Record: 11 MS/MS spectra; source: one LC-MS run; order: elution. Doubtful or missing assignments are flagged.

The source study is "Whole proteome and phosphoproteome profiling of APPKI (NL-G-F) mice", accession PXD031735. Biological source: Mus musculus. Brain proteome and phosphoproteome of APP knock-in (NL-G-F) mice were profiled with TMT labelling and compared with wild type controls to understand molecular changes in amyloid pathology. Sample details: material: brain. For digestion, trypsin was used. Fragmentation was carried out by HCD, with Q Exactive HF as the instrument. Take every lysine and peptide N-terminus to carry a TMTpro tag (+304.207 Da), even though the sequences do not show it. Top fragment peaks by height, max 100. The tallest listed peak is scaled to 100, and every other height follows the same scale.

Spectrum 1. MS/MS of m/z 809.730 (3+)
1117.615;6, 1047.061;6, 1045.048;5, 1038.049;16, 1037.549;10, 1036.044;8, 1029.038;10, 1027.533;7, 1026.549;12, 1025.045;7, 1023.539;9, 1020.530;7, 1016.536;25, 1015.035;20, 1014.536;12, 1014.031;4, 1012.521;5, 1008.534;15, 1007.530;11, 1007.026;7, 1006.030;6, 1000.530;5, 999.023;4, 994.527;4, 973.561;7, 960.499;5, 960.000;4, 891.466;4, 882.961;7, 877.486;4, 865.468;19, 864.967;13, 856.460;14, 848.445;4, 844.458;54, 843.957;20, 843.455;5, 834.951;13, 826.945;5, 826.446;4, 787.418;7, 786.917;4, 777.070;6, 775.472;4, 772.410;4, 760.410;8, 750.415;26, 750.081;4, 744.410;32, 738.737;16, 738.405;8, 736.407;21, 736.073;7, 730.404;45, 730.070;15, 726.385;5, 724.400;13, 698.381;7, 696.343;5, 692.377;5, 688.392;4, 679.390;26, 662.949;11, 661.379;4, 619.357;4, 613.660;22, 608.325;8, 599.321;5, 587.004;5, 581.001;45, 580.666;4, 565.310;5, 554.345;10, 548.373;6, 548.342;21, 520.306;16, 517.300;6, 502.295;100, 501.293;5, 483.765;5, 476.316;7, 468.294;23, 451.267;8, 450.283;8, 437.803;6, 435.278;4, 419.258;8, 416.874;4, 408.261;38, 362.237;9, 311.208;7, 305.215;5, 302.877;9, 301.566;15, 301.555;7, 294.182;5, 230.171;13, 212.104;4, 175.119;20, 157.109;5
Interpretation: GGTPAGS[Phospho]TRGS[Phospho]PTRPNPPVR at M+1
Confidence: very weak
Also possible: GGT[Phospho]PAGSTRGS[Phospho]PTRPNPPVR at M+1 - very weak; GGTPAGST[Phospho]RGS[Phospho]PTRPNPPVR at M+1 - very weak; GGTPAGSTRGS[Phospho]PT[Phospho]RPNPPVR at M+1 - very weak
Matched peaks under the best match:
| m/z | ion |
|---|---|
| 157.109 | y1-H2O |
| 175.119 | y1 |
| 305.215 | tag ion |
| 362.237 | b1 |
| 419.258 | b2 |
| 450.283 | y4-H2O |
| 451.267 | y4-NH3 |
| 468.294 | y4 |
| 502.295 | b3-H2O |
| 517.300 | y9++ |
| 520.306 | b3 |
| 565.310 | y5-NH3 |
| 679.390 | y6 |
| 688.392 | b5 |

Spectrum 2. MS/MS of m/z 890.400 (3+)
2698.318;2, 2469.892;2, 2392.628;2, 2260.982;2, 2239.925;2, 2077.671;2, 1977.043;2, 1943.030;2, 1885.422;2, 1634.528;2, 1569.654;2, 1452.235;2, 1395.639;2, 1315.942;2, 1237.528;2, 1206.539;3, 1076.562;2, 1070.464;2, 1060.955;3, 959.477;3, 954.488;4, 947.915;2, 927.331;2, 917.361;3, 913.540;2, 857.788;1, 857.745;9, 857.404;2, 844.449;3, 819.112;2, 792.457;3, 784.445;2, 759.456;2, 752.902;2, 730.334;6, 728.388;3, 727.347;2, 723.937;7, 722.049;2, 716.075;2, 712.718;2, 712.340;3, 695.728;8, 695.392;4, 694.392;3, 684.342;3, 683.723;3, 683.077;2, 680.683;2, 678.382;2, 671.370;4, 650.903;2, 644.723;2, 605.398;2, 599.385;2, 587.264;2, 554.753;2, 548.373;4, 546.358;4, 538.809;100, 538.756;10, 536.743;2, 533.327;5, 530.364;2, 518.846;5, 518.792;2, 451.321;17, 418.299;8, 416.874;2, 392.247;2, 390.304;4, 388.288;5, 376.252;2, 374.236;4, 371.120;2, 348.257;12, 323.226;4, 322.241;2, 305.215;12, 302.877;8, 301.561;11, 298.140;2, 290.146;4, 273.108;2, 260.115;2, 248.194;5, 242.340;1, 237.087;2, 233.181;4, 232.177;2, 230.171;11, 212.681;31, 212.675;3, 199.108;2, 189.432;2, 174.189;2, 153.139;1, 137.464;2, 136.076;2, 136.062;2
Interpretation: LQNS[Phospho]DDEDREQGSDEDK at M+1
Confidence: strong
Mods: phosphorylation on S4
Matched peaks:
| m/z | ion |
|---|---|
| 305.215 | tag ion |
| 390.304 | a1 |
| 418.299 | b1 |
| 451.321 | y1 |
| 546.358 | b2 |
| 684.342 | y9++ |
| 695.392 | y3 |
| 844.449 | b5-H3PO4 |
| 857.404 | precursor-H3PO4+++ |
| 857.745 | precursor-H3PO4+++ M+1 |
| 959.477 | b6-H3PO4 |
| 1569.654 | b10-NH3 |

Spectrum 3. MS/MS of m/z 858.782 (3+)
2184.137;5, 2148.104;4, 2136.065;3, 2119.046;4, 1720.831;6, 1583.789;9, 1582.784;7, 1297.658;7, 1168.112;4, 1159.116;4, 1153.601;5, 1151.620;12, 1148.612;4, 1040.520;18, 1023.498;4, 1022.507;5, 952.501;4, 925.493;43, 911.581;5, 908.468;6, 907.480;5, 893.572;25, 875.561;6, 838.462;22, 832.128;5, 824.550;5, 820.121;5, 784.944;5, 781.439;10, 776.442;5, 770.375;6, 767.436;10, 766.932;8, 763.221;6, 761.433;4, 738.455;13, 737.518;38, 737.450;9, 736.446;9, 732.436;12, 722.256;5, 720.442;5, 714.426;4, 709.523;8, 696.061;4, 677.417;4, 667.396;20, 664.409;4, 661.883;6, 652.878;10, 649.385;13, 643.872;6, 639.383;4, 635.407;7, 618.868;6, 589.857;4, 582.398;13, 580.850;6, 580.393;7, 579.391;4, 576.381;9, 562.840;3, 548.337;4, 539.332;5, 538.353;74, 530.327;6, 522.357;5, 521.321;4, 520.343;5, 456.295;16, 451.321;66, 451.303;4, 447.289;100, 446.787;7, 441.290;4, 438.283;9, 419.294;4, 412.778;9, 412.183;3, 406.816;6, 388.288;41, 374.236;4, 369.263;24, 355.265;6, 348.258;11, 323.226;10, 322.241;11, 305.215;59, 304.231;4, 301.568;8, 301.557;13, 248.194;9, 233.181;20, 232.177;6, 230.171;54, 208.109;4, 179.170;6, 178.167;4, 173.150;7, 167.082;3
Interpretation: KSS[Phospho]PSTGSLDSGNESK at M+1
Confidence: weak
Also possible: KSSPS[Phospho]TGSLDSGNESK at M+1 - very weak; KSSPST[Phospho]GSLDSGNESK at M+1 - very weak
Matched peaks under the best match:
| m/z | ion |
|---|---|
| 305.215 | tag ion |
| 369.263 | b1++ |
| 412.778 | b2++ |
| 447.289 | b3-H3PO4++ |
| 451.321 | y1 |
| 520.343 | y2-H2O |
| 538.353 | y2 |
| 539.332 | b5-H3PO4++ |
| 589.857 | b6-H3PO4++ |
| 649.385 | y3-H2O |
| 661.883 | b8-H3PO4++ |
| 667.396 | y3 |
| 709.523 | a1 |
| 737.518 | b1 |
| 781.439 | y4 |
| 824.550 | b2 |
| 838.462 | y5 |
| 893.572 | b3-H3PO4 |
| 907.480 | y6-H2O |
| 908.468 | y6-NH3 |
| 925.493 | y6 |
| 1022.507 | y7-H2O |
| 1023.498 | y7-NH3 |
| 1040.520 | y7 |
| 1153.601 | y8 |
| 1297.658 | y10 |
| 1582.784 | y13 |
| 1583.789 | y13 M+1 |

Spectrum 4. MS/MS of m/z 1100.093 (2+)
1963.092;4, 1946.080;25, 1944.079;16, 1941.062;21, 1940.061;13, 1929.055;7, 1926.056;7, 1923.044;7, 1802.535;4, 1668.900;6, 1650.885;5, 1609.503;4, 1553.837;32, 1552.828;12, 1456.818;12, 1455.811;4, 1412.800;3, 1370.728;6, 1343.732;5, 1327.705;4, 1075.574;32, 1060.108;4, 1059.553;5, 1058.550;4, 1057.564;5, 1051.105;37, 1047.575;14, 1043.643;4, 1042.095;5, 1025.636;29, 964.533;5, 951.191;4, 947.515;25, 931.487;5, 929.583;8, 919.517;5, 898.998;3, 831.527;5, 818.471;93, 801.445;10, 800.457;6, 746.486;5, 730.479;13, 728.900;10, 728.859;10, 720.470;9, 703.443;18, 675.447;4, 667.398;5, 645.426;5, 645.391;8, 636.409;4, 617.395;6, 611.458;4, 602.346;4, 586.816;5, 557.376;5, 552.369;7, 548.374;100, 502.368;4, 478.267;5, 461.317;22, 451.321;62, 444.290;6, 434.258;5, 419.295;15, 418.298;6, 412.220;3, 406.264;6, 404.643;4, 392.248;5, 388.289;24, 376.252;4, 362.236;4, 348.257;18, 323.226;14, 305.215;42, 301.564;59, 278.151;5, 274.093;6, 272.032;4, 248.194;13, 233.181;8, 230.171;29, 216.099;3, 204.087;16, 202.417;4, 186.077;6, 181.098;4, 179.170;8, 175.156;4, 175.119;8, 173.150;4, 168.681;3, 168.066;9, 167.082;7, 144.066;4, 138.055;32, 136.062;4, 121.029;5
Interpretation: RLEDEQPPTLS[Phospho]PK at M+1
Confidence: very strong
Mods: phosphorylation on S11
Matched peaks:
| m/z | ion |
|---|---|
| 305.215 | tag ion |
| 451.321 | y1 |
| 461.317 | b1 |
| 548.374 | y2 |
| 557.376 | b2-NH3 |
| 586.816 | b7++ |
| 617.395 | y3-H3PO4 |
| 675.447 | a3 |
| 703.443 | b3 |
| 730.479 | y4-H3PO4 |
| 800.457 | b4-H2O |
| 801.445 | b4-NH3 |
| 818.471 | b4 |
| 831.527 | y5-H3PO4 |
| 919.517 | a5 |
| 947.515 | b5 |
| 1025.636 | y7-H3PO4 |
| 1047.575 | a6 |
| 1057.564 | b6-H2O |
| 1058.550 | b6-NH3 |
| 1059.553 | b6-NH3 M+1 |
| 1075.574 | b6 |
| 1370.728 | b9 |
| 1552.828 | b11-H3PO4 |
| 1553.837 | b11-H3PO4 M+1 |

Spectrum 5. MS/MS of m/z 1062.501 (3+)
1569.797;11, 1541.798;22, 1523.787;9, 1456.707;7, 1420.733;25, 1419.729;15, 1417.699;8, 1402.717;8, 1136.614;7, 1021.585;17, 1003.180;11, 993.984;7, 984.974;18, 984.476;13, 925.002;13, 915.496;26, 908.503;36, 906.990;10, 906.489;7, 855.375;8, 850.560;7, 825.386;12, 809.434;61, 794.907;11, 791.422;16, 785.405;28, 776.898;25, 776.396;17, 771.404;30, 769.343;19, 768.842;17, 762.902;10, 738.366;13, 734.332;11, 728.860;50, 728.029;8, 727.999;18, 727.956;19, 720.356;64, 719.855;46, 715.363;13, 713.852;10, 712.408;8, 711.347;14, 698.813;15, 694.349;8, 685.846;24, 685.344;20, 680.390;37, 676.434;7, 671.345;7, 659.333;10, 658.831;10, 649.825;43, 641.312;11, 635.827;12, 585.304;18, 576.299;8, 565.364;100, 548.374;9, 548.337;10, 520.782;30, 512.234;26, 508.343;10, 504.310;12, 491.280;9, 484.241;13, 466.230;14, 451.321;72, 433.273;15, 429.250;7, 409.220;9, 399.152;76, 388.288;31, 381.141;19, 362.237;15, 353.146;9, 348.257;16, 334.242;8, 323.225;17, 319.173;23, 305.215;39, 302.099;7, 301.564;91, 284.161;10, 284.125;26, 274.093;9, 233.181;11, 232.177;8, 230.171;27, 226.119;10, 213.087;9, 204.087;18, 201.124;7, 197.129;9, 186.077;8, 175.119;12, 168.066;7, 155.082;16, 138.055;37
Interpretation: GAAS[Phospho]RQNS[Phospho]EEASLPGEDIVEDNK at M+1
Confidence: weak
Also possible: GAAS[Phospho]RQNSEEAS[Phospho]LPGEDIVEDNK at M+1 - very weak; GAASRQNS[Phospho]EEAS[Phospho]LPGEDIVEDNK at M+1 - very weak
Matched peaks under the best match:
| m/z | ion |
|---|---|
| 284.125 | internal PGE |
| 302.099 | internal GED |
| 305.215 | tag ion |
| 334.242 | a1 |
| 362.237 | b1 |
| 399.152 | internal PGED |
| 429.250 | b6-H3PO4++ |
| 433.273 | b2 |
| 451.321 | y1 |
| 504.310 | b3 |
| 512.234 | internal PGEDI |
| 548.337 | y2-NH3 |
| 565.364 | y2 |
| 680.390 | y3 |
| 698.813 | b10-H3PO4++ |
| 734.332 | b11-H3PO4++ |
| 791.422 | y4-H2O |
| 809.434 | y4 |
| 908.503 | y5 |
| 1021.585 | y6 |
| 1136.614 | y7 |
| 1419.729 | y10 |
| 1420.733 | y10 M+1 |

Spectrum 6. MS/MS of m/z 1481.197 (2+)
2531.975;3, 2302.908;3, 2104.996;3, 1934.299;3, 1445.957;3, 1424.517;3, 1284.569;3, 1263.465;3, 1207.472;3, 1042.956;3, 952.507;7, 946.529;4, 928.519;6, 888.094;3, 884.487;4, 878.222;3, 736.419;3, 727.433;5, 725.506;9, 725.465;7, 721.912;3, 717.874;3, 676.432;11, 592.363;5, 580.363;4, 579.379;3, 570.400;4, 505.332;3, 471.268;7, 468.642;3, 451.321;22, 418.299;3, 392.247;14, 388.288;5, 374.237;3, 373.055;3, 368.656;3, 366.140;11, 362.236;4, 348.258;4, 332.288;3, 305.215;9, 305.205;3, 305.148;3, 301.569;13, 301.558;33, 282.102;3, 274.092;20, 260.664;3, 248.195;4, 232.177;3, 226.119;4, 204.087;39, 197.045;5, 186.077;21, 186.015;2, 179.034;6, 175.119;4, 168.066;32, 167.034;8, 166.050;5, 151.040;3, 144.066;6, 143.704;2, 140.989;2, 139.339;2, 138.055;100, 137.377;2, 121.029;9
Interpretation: SLSSGFS[Phospho]PEEAQQQDEEFEK at M+1
Confidence: strong
Mods: phosphorylation on S7
Matched peaks:
| m/z | ion |
|---|---|
| 305.215 | tag ion |
| 392.247 | b1 |
| 451.321 | y1 |
| 505.332 | b2 |
| 580.363 | y2 |
| 592.363 | b3 |
| 727.433 | y3 |
| 736.419 | b5 |
| 952.507 | b7-H3PO4 |

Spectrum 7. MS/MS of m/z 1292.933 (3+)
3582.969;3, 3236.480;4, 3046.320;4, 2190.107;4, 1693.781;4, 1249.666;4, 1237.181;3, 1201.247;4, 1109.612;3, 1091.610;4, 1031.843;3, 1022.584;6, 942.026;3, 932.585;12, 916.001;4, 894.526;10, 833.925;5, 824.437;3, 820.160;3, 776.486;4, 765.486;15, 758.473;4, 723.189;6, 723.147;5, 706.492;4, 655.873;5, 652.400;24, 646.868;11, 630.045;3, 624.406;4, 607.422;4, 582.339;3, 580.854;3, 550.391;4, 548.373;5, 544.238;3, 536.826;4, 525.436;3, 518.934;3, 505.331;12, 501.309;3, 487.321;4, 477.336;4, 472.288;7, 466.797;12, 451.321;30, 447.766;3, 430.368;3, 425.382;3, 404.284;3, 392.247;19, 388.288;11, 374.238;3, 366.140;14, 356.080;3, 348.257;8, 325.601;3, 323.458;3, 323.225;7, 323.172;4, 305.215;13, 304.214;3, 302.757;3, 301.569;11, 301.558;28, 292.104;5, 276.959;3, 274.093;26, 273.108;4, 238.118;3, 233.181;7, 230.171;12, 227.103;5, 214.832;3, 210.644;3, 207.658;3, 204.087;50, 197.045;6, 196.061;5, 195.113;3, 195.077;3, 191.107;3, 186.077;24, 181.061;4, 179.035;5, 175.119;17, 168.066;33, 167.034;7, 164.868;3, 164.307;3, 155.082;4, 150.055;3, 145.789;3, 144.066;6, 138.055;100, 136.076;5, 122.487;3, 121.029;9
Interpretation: SLFLEQSS[Phospho]AGQYTNSDEEDGYAS[Phospho]PEVKR at M+1
Confidence: very weak
Also possible: SLFLEQSSAGQY[Phospho]TNSDEEDGYAS[Phospho]PEVKR at M+1 - very weak; SLFLEQSSAGQYTNS[Phospho]DEEDGYAS[Phospho]PEVKR at M+1 - very weak; SLFLEQSSAGQYT[Phospho]NSDEEDGYAS[Phospho]PEVKR at M+1 - very weak
Matched peaks under the best match:
| m/z | ion |
|---|---|
| 136.076 | imm(Y) |
| 175.119 | y1 |
| 304.214 | y2++ |
| 305.215 | tag ion |
| 392.247 | b1 |
| 466.797 | y5++ |
| 477.336 | a2 |
| 487.321 | b2-H2O |
| 501.309 | y6-H3PO4++ |
| 505.331 | b2 |
| 536.826 | y7-H3PO4++ |
| 607.422 | y2 |
| 624.406 | a3 |
| 646.868 | y9-H3PO4++ |
| 652.400 | b3 |
| 706.492 | y3 |
| 758.473 | internal PEVK |
| 765.486 | b4 |
| 894.526 | b5 |
| 932.585 | y5 |
| 1022.584 | b6 |
| 1091.610 | b7-H2O |
| 1109.612 | b7 |
| 1249.666 | b9-H3PO4 |
| 1693.781 | y27-H3PO4++ |

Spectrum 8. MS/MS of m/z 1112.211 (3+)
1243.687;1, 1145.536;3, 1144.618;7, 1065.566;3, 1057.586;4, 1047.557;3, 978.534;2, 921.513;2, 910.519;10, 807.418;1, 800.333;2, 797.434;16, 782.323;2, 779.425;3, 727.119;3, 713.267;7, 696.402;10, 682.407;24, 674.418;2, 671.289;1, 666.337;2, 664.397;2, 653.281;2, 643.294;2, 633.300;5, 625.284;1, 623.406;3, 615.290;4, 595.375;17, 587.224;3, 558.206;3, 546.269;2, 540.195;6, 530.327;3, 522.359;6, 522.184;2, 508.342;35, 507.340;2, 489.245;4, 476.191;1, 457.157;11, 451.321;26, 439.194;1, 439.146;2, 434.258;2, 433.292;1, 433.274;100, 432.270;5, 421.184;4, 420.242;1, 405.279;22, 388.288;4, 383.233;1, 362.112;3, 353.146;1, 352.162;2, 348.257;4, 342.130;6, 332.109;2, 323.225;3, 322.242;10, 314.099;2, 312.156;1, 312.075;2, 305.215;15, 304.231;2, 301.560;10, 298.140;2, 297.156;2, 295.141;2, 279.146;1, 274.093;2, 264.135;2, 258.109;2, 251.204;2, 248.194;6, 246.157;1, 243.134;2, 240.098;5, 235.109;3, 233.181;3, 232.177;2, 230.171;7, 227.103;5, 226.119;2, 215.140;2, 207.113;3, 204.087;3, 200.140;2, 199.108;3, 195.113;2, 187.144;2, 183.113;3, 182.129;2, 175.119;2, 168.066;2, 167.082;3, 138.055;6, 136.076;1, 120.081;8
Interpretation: QPPS[Phospho]PQGSPEDDTLEQVSFLDSSGK at M+1
Confidence: strong
Mods: phosphorylation on S4
Matched peaks:
| m/z | ion |
|---|---|
| 120.081 | imm(F) |
| 187.144 | internal TL-CO |
| 195.113 | internal PP |
| 199.108 | internal PE-CO |
| 207.113 | internal SF-CO |
| 215.140 | internal TL |
| 226.119 | internal PQ |
| 227.103 | internal PE |
| 235.109 | internal SF |
| 240.098 | internal EQ-H2O |
| 243.134 | internal LE |
| 258.109 | internal EQ |
| 305.215 | tag ion |
| 314.099 | internal DDT-H2O |
| 332.109 | internal DDT |
| 342.130 | internal PED |
| 362.112 | internal PPS[Phospho] |
| 405.279 | a1 |
| 433.274 | b1 |
| 451.321 | y1 |
| 457.157 | internal PEDD |
| 508.342 | y2 |
| 530.327 | b2 |
| 558.206 | internal PEDDT |
| 587.224 | internal PPS[Phospho]PQ |
| 595.375 | y3 |
| 664.397 | y4-H2O |
| 671.289 | internal PEDDTL |
| 682.407 | y4 |
| 696.402 | b4-H3PO4 |
| 779.425 | y5-H2O |
| 797.434 | y5 |
| 910.519 | y6 |
| 921.513 | b6-H3PO4 |
| 978.534 | b7-H3PO4 |
| 1057.586 | y7 |
| 1065.566 | b8-H3PO4 |
| 1144.618 | y8 |
| 1145.536 | b8-H2O |
| 1243.687 | y9 |

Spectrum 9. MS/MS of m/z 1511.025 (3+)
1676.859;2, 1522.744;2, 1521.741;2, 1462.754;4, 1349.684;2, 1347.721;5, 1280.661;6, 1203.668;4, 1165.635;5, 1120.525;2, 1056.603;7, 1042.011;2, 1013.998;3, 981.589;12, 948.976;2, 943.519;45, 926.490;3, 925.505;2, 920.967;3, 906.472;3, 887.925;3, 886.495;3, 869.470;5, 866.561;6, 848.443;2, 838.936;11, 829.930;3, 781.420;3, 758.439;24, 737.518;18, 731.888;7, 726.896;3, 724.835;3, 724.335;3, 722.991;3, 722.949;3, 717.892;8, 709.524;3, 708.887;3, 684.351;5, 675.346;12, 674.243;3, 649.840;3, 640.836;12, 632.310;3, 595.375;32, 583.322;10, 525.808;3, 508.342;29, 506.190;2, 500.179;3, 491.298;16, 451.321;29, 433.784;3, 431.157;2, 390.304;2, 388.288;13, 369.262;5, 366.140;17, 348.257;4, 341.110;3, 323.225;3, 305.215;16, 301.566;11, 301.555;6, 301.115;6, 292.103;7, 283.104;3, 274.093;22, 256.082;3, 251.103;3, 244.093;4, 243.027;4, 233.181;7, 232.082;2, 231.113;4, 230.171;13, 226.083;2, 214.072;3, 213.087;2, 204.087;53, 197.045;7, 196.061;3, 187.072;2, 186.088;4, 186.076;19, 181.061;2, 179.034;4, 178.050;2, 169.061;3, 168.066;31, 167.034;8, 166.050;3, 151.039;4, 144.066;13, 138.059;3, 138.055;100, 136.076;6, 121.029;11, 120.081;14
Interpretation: KEDS[Phospho]DDS[Phospho]LVDYGEGVNGQFNEDGSFIGQYSGK at M+2
Confidence: moderate
Also possible: KEDS[Phospho]DDSLVDY[Phospho]GEGVNGQFNEDGSFIGQYSGK at M+2 - very weak
Matched peaks under the best match:
| m/z | ion |
|---|---|
| 120.081 | imm(F) |
| 136.076 | imm(Y) |
| 226.083 | internal GEG-H2O |
| 244.093 | internal GEG |
| 305.215 | tag ion |
| 369.262 | b1++ |
| 433.784 | b2++ |
| 451.321 | y1 |
| 491.298 | b3++ |
| 506.190 | internal FNED |
| 508.342 | y2 |
| 525.808 | b4-H3PO4++ |
| 583.322 | b5-H3PO4++ |
| 595.375 | y3 |
| 632.310 | b5++ |
| 640.836 | b6-H3PO4++ |
| 709.524 | a1 |
| 724.335 | b7-H3PO4++ |
| 724.835 | b7-H3PO4++ M+1 |
| 737.518 | b1 |
| 758.439 | y4 |
| 866.561 | b2 |
| 869.470 | y5-NH3 |
| 886.495 | y5 |
| 887.925 | b10-H3PO4++ |
| 925.505 | y6-H2O |
| 926.490 | y6-NH3 |
| 943.519 | y6 |
| 981.589 | b3 |
| 1056.603 | y7 |
| 1165.635 | b5-H3PO4 |
| 1203.668 | y8 |
| 1280.661 | b6-H3PO4 |
| 1347.721 | y10 |
| 1462.754 | y11 |

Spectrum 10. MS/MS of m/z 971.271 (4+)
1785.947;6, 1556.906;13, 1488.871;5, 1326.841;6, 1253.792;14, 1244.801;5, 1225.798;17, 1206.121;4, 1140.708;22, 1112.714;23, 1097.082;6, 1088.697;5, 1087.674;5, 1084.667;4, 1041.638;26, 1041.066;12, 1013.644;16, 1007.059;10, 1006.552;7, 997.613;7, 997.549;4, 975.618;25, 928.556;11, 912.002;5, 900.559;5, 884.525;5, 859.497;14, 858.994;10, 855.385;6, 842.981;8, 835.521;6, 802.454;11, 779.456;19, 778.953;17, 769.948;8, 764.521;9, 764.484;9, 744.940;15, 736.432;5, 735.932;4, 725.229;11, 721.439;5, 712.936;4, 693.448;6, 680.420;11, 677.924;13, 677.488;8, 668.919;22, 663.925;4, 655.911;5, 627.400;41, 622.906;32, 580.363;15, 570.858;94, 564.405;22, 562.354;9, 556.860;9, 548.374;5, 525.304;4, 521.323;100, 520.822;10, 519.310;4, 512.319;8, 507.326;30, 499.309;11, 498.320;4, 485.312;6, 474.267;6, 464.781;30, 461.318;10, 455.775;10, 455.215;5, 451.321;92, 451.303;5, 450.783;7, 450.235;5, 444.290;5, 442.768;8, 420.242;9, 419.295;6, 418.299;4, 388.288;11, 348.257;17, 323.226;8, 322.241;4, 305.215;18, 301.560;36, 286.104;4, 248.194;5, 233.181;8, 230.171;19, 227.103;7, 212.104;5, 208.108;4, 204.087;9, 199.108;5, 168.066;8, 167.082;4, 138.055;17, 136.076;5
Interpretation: RPTPATLVLTSDQSS[Phospho]PEIDEDRIPNSLLK at M+1
Confidence: strong
Also possible: RPTPATLVLTSDQS[Phospho]SPEIDEDRIPNSLLK at M+1 - very weak
Mods: phosphorylation on S15
Matched peaks under the best match:
| m/z | ion |
|---|---|
| 199.108 | internal PT |
| 212.104 | internal PN |
| 227.103 | internal PE |
| 305.215 | tag ion |
| 451.321 | y1 |
| 455.215 | internal PEID |
| 455.775 | b6-H2O++ |
| 461.318 | b1 |
| 464.781 | b6++ |
| 512.319 | b7-H2O++ |
| 521.323 | b7++ |
| 525.304 | internal PNSLL |
| 564.405 | y2 |
| 570.858 | b8++ |
| 622.906 | y8++ |
| 627.400 | b9++ |
| 668.919 | b10-H2O++ |
| 677.488 | y3 |
| 677.924 | b10++ |
| 680.420 | y9++ |
| 721.439 | b11++ |
| 735.932 | y10-H2O++ |
| 736.432 | y10-NH3++ |
| 744.940 | y10++ |
| 764.521 | y4 |
| 769.948 | b12-H2O++ |
| 778.953 | b12++ |
| 779.456 | b12++ M+1 |
| 802.454 | y11++ |
| 842.981 | b13++ |
| 858.994 | y12++ |
| 859.497 | y12++ M+1 |
| 900.559 | a6 |
| 928.556 | b6 |
| 975.618 | y6 |
| 1006.552 | y15-H3PO4++ |
| 1007.059 | y15-H3PO4++ M+1 |
| 1013.644 | a7 |
| 1041.638 | b7 |
| 1088.697 | y7 |
| 1112.714 | a8 |
| 1140.708 | b8 |
| 1225.798 | a9 |
| 1244.801 | y8 |
| 1253.792 | b9 |
| 1488.871 | y10 |
| 1556.906 | b12 |

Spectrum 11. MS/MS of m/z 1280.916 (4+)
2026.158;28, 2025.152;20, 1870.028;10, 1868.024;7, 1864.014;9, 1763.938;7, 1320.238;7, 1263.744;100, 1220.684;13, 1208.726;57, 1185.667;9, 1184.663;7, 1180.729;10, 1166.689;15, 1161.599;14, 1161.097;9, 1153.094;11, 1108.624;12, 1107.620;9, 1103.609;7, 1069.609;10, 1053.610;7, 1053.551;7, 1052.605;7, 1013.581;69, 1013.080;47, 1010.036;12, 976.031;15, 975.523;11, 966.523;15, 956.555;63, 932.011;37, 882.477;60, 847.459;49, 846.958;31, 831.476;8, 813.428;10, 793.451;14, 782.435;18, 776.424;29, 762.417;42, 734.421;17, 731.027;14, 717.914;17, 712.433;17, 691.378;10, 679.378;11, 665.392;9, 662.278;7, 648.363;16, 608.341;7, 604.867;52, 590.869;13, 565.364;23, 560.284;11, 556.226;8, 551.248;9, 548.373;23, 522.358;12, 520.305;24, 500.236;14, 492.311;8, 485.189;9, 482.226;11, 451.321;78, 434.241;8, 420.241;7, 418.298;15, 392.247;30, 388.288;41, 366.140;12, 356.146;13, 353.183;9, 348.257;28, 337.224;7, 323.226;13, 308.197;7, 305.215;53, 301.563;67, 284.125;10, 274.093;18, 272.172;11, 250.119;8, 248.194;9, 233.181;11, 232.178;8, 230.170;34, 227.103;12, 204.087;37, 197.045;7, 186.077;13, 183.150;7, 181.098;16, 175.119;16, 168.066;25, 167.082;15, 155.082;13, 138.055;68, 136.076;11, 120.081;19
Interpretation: SQQQKPEEEAVS[Phospho]SSQSPTATEIPGPLGSGLM[Oxidation]PPLPFFNK at M+1
Confidence: very weak
Also possible: SQQQKPEEEAVSS[Phospho]SQSPTATEIPGPLGSGLM[Oxidation]PPLPFFNK at M+1 - very weak; SQQQKPEEEAVSSSQS[Phospho]PTATEIPGPLGSGLM[Oxidation]PPLPFFNK at M+1 - very weak; SQQQKPEEEAVSSS[Phospho]QSPTATEIPGPLGSGLM[Oxidation]PPLPFFNK at M+1 - very weak
Matched peaks under the best match:
| m/z | ion |
|---|---|
| 120.081 | imm(F) |
| 305.215 | tag ion |
| 308.197 | internal PPL |
| 356.146 | internal PEE |
| 392.247 | b1 |
| 451.321 | y1 |
| 485.189 | internal PEEE |
| 492.311 | a2 |
| 500.236 | internal PTATE |
| 520.305 | b2 |
| 556.226 | internal PEEEA |
| 565.364 | y2 |
| 604.867 | b5++ |
| 648.363 | b3 |
| 712.433 | y3 |
| 717.914 | b7++ |
| 776.424 | b4 |
| 782.435 | b8++ |
| 846.958 | b9++ |
| 847.459 | b9++ M+1 |
| 882.477 | b10++ |
| 932.011 | b11++ |
| 956.555 | y5 |
| 966.523 | b12-H3PO4++ |
| 1010.036 | b13-H3PO4++ |
| 1052.605 | y6-NH3 |
| 1053.551 | b14-H3PO4++ |
| 1053.610 | y6-NH3 M+1 |
| 1161.097 | b16-H3PO4++ |
| 1161.599 | b16-H3PO4++ M+1 |
| 1166.689 | y7 |
| 1180.729 | a5 |
| 1208.726 | b5 |
| 1263.744 | y8 |
| 1763.938 | b10 |
| 2025.152 | y17-CH4SO |
| 2026.158 | y17-CH4SO M+1 |